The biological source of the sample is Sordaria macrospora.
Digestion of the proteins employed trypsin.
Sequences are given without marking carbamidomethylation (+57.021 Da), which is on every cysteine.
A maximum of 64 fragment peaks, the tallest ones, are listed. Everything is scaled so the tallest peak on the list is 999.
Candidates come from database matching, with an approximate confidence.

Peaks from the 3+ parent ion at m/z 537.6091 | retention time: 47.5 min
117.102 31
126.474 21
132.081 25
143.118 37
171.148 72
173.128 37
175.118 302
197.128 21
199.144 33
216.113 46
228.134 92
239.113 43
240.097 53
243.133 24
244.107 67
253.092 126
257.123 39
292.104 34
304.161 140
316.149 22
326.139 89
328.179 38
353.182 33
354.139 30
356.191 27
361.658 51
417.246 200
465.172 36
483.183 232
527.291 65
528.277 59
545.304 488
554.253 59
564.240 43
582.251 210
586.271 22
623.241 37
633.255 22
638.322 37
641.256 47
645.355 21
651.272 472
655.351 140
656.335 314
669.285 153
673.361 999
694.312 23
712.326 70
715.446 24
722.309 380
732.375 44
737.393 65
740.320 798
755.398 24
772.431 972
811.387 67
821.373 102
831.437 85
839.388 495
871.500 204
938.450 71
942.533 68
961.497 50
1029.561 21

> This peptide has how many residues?
A total of 14 residues.

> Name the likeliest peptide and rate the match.
HDTEVSAVVQQLER, 99%

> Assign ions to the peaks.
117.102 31 ?
126.474 21 ?
132.081 25 ?
143.118 37 ?
171.148 72 internal VV-CO
173.128 37 ?
175.118 302 y1
197.128 21 ?
199.144 33 internal VV
216.113 46 ?
228.134 92 internal VQ
239.113 43 ?
240.097 53 ?
243.133 24 internal LE
244.107 67 ?
253.092 126 b2
257.123 39 internal QQ
292.104 34 ?
304.161 140 y2
316.149 22 internal EVS
326.139 89 ?
328.179 38 y5-H2O(2+)
353.182 33 ?
354.139 30 b3
356.191 27 internal VQQ
361.658 51 b7-H2O(2+)
417.246 200 y3
465.172 36 b4-H2O
483.183 232 b4
527.291 65 y4-H2O
528.277 59 y4-NH3
545.304 488 y4
554.253 59 a5
564.240 43 b5-H2O
582.251 210 b5
586.271 22 ?
623.241 37 ?
633.255 22 ?
638.322 37 ?
641.256 47 ?
645.355 21 ?
651.272 472 b6-H2O
655.351 140 y5-H2O
656.335 314 y5-NH3
669.285 153 b6
673.361 999 y5
694.312 23 ?
712.326 70 a7
715.446 24 ?
722.309 380 b7-H2O
732.375 44 ?
737.393 65 ?
740.320 798 b7
755.398 24 y6-NH3
772.431 972 y6
811.387 67 ?
821.373 102 b8-H2O
831.437 85 ?
839.388 495 b8
871.500 204 y7
938.450 71 b9
942.533 68 y8
961.497 50 ?
1029.561 21 y9

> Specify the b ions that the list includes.
b2, b3, b4, b5, b6, b7, b8 and b9.

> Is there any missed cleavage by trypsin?
Zero.